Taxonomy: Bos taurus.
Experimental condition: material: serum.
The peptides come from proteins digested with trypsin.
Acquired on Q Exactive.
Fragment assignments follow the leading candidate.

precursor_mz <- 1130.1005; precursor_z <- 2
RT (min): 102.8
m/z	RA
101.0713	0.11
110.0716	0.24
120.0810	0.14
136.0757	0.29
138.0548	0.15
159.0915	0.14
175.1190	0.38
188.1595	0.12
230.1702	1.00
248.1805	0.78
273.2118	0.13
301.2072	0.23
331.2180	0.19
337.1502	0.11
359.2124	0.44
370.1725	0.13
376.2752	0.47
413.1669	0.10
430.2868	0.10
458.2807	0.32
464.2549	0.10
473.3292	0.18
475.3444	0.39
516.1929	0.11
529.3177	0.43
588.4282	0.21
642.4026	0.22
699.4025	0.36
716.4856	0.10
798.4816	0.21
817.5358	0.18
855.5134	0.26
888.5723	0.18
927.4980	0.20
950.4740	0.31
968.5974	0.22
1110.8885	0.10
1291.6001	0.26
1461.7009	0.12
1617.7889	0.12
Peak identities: {"120.0810": "F immonium", "175.1190": "y1", "230.1702": "cleaved tag", "331.2180": "a1", "359.2124": "b1", "370.1725": "y3-NH3", "413.1669": "int(PEDA)", "430.2868": "a2", "458.2807": "b2", "529.3177": "b3", "642.4026": "b4", "855.5134": "b7", "950.4740": "y8", "968.5974": "b8", "1291.6001": "y11", "1461.7009": "y13", "1617.7889": "y15"}
Interpretation: (+229.16)-EVALGVGIPEDAIFTMPDR
Conf.: 99%
Other possibilities: none found
Bonds covered: 9 of 18 | Order not shown by the fragments: G5-V6, P9-D11, A12-D18